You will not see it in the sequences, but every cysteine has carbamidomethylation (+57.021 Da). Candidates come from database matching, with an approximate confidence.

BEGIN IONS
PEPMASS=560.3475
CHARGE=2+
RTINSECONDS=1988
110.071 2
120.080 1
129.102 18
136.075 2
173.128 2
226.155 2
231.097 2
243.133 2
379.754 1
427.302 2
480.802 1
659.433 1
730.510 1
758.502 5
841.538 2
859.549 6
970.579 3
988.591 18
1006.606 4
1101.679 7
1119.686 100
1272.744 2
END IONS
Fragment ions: 659.433 = b5, 758.502 = b6, 379.754 = b6++, 859.549 = b7, 988.591 = b8, 243.133 = y2-H2O, 841.538 = b7-H2O, 970.579 = b8-H2O, 730.510 = a6, 1119.686 = p, 120.080 = imm. F
Candidates: {"VRKKFVTEL": "99%"}
Calculated mass: 1118.6812 Da
Precursor error: -0.7 ppm
Species: Homo sapiens
Precursor neutral mass: 1118.680 Da

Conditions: Sampled organism(s): Homo sapiens. Sample conditions: strain: Jurkat; material: cells; health: T-cell acute lymphoblastic leukemia; treatment: lysis with Triton X-100; dose: 0.113% (w/v); detergent concentration: high relative to critical micelle concentration; extract: HLA class I immunoprecipitation (W6/32); fraction: pooled even fractions. Peptides analyzed as is, no protease digest. Data were collected on Orbitrap Fusion Lumos.